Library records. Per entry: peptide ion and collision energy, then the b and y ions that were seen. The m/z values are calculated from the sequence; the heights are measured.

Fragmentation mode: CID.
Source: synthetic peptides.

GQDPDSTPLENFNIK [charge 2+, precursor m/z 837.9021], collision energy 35
301.114|3 (b3)
374.240|3 (y3)
513.194|3 (b5)
521.308|4 (y4)
600.226|6 (b6)
635.351|13 (y5)
687.849|100 (y12(2+))
701.274|44 (b7)
745.362|37 (y13(2+))
764.394|8 (y6)
798.326|2 (b8)
877.478|2 (y7)
911.411|4 (b9)
974.531|88 (y8)
1040.453|7 (b10)
1075.578|13 (y9)
1154.496|3 (b11)
1162.610|10 (y10)
1277.637|2 (y11)
1301.564|3 (b12)
1374.690|15 (y12)
1415.607|1 (b13)
1489.717|5 (y13)
1528.691|5 (b14)

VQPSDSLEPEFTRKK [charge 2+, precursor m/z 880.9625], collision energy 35
412.219|2 (b4)
453.264|1 (y7(2+))
517.785|1 (y8(2+))
527.246|31 (b5)
574.327|5 (y9(2+))
614.278|40 (b6)
617.843|21 (y10(2+))
675.357|15 (y11(2+))
679.425|2 (y5)
718.873|7 (y12(2+))
727.362|1 (b7)
743.862|3 (b13(2+))
767.399|11 (y13(2+))
807.910|3 (b14(2+))
808.468|2 (y6)
831.428|12 (y14(2+))
856.405|2 (b8)
953.457|1 (b9)
1034.563|2 (y8)
1147.647|98 (y9)
1234.679|100 (y10)
1330.616|3 (b12)
1349.706|17 (y11)
1614.812|6 (b14)

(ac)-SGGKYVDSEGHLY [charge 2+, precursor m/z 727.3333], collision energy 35
295.165|3 (y2)
372.188|2 (b4)
432.224|2 (y3)
489.246|6 (y4)
535.251|7 (b5)
580.254|100 (b11(2+))
605.791|4 (y10(2+))
618.288|3 (y5)
634.320|9 (b6)
636.796|59 (b12(2+))
662.812|6 (y12(2+))
705.320|21 (y6)
749.346|19 (b7)
820.347|15 (y7)
836.378|3 (b8)
919.416|12 (y8)
965.421|5 (b9)
1022.443|8 (b10)
1082.479|15 (y9)
1159.501|6 (b11)

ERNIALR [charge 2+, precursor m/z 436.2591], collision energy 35
175.119|33 (y1)
286.151|7 (b2)
288.203|7 (y2)
359.240|15 (y3)
371.738|100 (y6(2+))
400.194|7 (b3)
472.324|7 (y4)
513.278|7 (b4)
584.315|10 (b5)
586.367|13 (y5)
697.399|23 (b6)

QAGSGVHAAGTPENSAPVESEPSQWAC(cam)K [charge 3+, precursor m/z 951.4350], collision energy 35
307.143|2 (y2)
378.181|4 (y3)
438.705|2 (y7(2+))
564.260|7 (y4)
637.305|1 (b7)
639.297|2 (b14(2+))
660.798|2 (y11(2+))
682.813|2 (b15(2+))
692.318|5 (y5)
708.342|2 (b8)
709.324|100 (y12(2+))
718.332|16 (b16(2+))
744.843|8 (y13(2+))
766.858|2 (b17(2+))
779.379|5 (b9)
788.359|2 (y14(2+))
816.392|8 (b18(2+))
836.401|2 (b10)
845.380|2 (y15(2+))
876.403|61 (y7)
880.914|13 (b19(2+))
924.430|3 (b20(2+))
937.449|10 (b11)
958.428|1 (y17(2+))
988.951|25 (b21(2+))
1005.446|10 (y8)
1008.952|2 (y18(2+))
1037.463|5 (y19(2+))
1072.981|2 (y20(2+))
1080.993|2 (b23(2+))
1092.478|20 (y9)
1108.500|2 (y21(2+))
1145.023|8 (b24(2+))
1163.544|2 (b13)
1177.029|2 (y22(2+))
1221.521|17 (y10)
1238.062|4 (b25(2+))
1273.581|6 (b26(2+))
1277.587|3 (b14)
1320.589|2 (y11)
1327.101|2 (y26(2+))
1353.596|5 (b27(2+))
1364.619|2 (b15)
1417.642|58 (y12)
1435.656|23 (b16)
1488.679|4 (y13)

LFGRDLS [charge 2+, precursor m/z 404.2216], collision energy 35
219.134|2 (y2)
261.160|25 (b2)
347.680|6 (y6(2+))
351.700|14 (b6(2+))
474.282|1 (b4)
547.283|100 (y5)
589.309|4 (b5)
694.352|17 (y6)
702.393|11 (b6)

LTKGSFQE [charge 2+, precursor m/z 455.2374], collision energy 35
148.060|33 (y1)
215.139|38 (b2)
276.119|16 (y2)
317.682|2 (b6(2+))
343.234|9 (b3)
348.172|2 (y6(2+))
381.711|51 (b7(2+))
398.695|4 (y7(2+))
400.255|4 (b4)
423.187|20 (y3)
487.287|13 (b5)
510.219|2 (y4)
567.241|16 (y5)
634.356|31 (b6)
695.336|91 (y6)
762.414|100 (b7)
796.384|25 (y7)

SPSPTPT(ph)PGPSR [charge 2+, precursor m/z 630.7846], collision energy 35
185.092|5 (b2)
262.151|1 (y2)
272.124|17 (b3)
347.650|4 (y6(2+))
359.204|5 (y3)
369.177|2 (b4)
396.176|7 (y7(2+))
416.225|3 (y4)
446.700|14 (y8(2+))
470.225|23 (b5)
495.226|38 (y9(2+))
513.278|100 (y5)
538.742|58 (y10(2+))
567.277|8 (b6)
587.269|8 (y11(2+))
694.292|5 (y6)
748.291|13 (b7)
791.345|39 (y7)
845.344|2 (b8)
892.392|6 (y8)
902.366|2 (b9)
989.445|21 (y9)
999.418|2 (b10)
1076.477|6 (y10)

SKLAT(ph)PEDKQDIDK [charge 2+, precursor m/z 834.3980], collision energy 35
262.140|4 (y2)
329.218|6 (b3)
375.224|12 (y3)
400.255|17 (b4)
431.219|1 (y7(2+))
490.251|8 (y4)
581.269|7 (b5)
589.776|2 (b10(2+))
618.309|4 (y5)
634.774|2 (y10(2+))
647.290|5 (b11(2+))
678.322|13 (b6)
703.832|14 (b12(2+))
726.835|25 (y12(2+))
746.404|44 (y6)
761.345|64 (b13(2+))
807.365|9 (b7)
861.431|10 (y7)
922.392|29 (b8)
990.474|2 (y8)
1050.487|3 (b9)
1087.527|100 (y9)
1268.541|2 (y10)
1293.572|11 (b11)
1339.578|3 (y11)
1406.656|8 (b12)
1452.662|2 (y12)
1521.683|6 (b13)

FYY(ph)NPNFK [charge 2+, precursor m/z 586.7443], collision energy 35
294.181|2 (y2)
311.139|12 (b2)
505.277|14 (y4)
554.169|12 (b3)
619.320|13 (y5)
668.212|11 (b4)
862.349|100 (y6)
879.307|2 (b6)
1025.413|7 (y7)
1026.376|4 (b7)

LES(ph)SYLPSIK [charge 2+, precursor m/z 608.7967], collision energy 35
243.134|20 (b2)
260.197|2 (y2)
347.229|4 (y3)
410.132|7 (b3)
444.282|100 (y4)
497.164|2 (b4)
552.255|12 (y9(2+))
557.366|26 (y5)
660.228|5 (b5)
720.429|13 (y6)
773.312|8 (b6)
807.461|13 (y7)
870.365|1 (b7)
957.396|1 (b8)
974.459|33 (y8)
1070.481|2 (b9)

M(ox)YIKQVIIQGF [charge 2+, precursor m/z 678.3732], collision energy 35
223.108|2 (y2)
311.106|5 (b2)
351.166|31 (y3)
390.210|4 (b6(2+))
424.190|16 (b3)
446.752|28 (b7(2+))
464.250|32 (y4)
466.782|1 (y8(2+))
503.294|43 (b8(2+))
552.285|3 (b4)
567.323|87 (b9(2+))
577.334|15 (y5)
595.834|64 (b10(2+))
604.856|2 (y10(2+))
779.412|28 (b6)
804.461|3 (y7)
892.496|100 (b7)
932.556|11 (y8)
1005.580|87 (b8)
1045.641|5 (y9)
1133.639|4 (b9)

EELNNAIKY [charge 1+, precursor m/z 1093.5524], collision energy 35
310.176|3 (y2)
372.177|7 (b3)
423.260|13 (y3)
486.219|3 (b4)
494.297|20 (y4)
600.262|7 (b5)
608.340|33 (y5)
671.299|77 (b6)
722.383|63 (y6)
784.384|90 (b7)
835.467|100 (y7)
912.479|20 (b8)
964.510|27 (y8)